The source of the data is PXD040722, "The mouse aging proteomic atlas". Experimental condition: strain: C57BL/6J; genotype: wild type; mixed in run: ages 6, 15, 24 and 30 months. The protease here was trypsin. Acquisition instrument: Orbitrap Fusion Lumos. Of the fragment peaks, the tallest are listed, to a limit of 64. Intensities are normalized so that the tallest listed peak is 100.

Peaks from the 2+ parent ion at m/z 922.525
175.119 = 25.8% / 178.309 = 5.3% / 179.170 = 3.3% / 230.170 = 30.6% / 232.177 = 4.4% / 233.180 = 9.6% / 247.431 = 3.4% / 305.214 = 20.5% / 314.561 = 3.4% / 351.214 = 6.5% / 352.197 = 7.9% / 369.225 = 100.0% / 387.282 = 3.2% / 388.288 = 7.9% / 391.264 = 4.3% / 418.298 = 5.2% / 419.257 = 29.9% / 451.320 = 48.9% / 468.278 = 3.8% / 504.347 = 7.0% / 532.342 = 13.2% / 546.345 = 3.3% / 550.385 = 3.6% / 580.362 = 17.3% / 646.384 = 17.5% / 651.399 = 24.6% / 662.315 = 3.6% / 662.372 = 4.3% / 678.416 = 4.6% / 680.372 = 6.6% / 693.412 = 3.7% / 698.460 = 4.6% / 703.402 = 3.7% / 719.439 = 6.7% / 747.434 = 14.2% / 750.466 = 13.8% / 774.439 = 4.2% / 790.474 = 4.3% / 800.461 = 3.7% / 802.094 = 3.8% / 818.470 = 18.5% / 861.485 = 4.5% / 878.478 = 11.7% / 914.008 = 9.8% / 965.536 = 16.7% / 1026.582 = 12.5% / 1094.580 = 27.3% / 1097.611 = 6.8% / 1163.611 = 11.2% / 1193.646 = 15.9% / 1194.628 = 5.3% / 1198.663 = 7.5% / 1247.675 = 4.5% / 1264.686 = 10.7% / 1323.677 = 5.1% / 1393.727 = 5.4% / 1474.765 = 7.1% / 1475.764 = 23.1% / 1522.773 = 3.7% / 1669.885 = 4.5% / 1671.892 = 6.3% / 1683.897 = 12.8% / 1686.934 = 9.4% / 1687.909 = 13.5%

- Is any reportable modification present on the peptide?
  Yes, the peptide has a TMTpro tag on the N-terminus and a TMTpro tag on K11.

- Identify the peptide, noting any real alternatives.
  [TMTpro]-NLNTAFEVAEK[TMTpro] (secure)

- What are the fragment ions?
  305.21	whole tag
391.26	a1
419.26	b1
451.32	y1
504.35	a2
532.34	b2
580.36	y2
646.38	b3
651.40	y3
719.44	a4
747.43	b4
750.47	y4
790.47	a5
800.46	b5-H2O
818.47	b5
914.01	prec-NH3++
965.54	b6
1026.58	y6
1094.58	b7
1097.61	y7
1193.65	b8
1198.66	y8
1264.69	b9
1393.73	b10